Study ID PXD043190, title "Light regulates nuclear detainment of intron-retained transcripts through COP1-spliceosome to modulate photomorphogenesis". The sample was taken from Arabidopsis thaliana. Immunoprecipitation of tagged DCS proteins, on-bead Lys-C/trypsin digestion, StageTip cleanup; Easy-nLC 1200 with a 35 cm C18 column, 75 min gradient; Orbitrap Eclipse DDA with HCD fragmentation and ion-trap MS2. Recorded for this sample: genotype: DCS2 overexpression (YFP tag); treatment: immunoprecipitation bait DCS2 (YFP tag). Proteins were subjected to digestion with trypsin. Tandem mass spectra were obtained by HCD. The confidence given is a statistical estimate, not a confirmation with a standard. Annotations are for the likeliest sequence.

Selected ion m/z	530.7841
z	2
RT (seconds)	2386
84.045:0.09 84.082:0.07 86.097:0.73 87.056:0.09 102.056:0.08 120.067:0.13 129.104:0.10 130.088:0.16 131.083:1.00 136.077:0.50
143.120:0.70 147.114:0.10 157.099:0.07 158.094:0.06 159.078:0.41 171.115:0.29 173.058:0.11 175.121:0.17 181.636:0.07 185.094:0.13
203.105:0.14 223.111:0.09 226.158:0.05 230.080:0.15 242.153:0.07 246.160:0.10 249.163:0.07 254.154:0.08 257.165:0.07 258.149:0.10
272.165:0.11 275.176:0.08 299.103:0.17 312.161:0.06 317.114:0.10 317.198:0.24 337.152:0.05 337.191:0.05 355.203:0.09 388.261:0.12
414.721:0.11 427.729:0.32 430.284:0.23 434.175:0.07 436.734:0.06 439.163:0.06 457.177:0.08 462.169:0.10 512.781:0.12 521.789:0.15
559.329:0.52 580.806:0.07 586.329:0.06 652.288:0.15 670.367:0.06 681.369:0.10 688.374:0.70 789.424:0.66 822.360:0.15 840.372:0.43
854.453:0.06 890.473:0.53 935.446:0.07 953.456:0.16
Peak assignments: {"175.12": "y1", "246.16": "y2", "317.20": "y3", "430.28": "y4", "559.33": "y5", "688.37": "y6", "789.42": "y7", "890.47": "y8", "171.12": "b2", "272.17": "b3", "158.09": "y1-NH3", "670.37": "y6-H2O", "436.73": "y8-H2O++", "254.15": "b3-H2O", "355.20": "b4-H2O", "143.12": "a2", "521.79": "precursor-H2O++", "185.09": "int. TT-H2O", "203.11": "int. TT", "84.05": "imm(E-H2O)", "86.10": "imm(L/I)", "102.06": "imm(E)"}
Call: GLTTEELAAR
Estimated confidence: very strong
Modified residues: none
Chemical formula: C44H77N13O17
Calculated mass: 1059.5560 Da
Precursor error: -2.3 ppm
Matched intensity: 49%
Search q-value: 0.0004
Taxon: Arabidopsis thaliana
Measured neutral mass: 1059.554 Da
Order not shown by the fragments: G1-L2